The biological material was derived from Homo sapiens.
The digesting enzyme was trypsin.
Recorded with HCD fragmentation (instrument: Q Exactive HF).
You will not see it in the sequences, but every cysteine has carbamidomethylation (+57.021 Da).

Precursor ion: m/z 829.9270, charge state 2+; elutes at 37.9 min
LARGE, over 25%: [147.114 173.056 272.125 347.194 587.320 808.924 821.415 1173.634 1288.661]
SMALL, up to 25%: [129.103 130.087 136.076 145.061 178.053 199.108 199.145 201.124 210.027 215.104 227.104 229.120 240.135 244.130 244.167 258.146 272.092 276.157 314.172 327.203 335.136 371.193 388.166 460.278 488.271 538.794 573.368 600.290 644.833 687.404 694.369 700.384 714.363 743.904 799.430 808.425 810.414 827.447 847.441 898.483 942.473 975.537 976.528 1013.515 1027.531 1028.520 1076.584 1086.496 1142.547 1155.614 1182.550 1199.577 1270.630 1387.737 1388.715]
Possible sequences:
* [Carbamyl]-EVVDPTKCNLLAEK - fairly confident
Calculated monoisotopic mass: 1657.8345 Da
Precursor mass error: +3.0 ppm
Matched intensity: 78%
Bond coverage: 13 of 13
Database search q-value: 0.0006
Organism: Bos taurus
Order not shown by the fragments: none
Fragment ions:
mz,ion
129.10,y1-18
130.09,y1-17
145.06,a1
147.11,y1
173.06,b1
199.11,internal PT
199.15,internal VV
215.10,internal VD
244.13,a2
258.15,y2-18
272.13,b2
276.16,y2
314.17,internal VVD
327.20,internal PTK
347.19,y3
371.19,b3
388.17,internal CNL
460.28,y4
488.27,y8(2+)
538.79,y9(2+)
573.37,y5
587.32,y10(2+)
600.29,b10(2+)
644.83,y11(2+)
687.40,y6
694.37,y12(2+)
714.36,internal PTKCNL
743.90,y13(2+)
821.42,p-17(2+)
847.44,y7
975.54,y8
1076.58,y9
1086.50,b9
1155.61,y10-18
1173.63,y10
1182.55,b10-17
1199.58,b10
1288.66,y11
1387.74,y12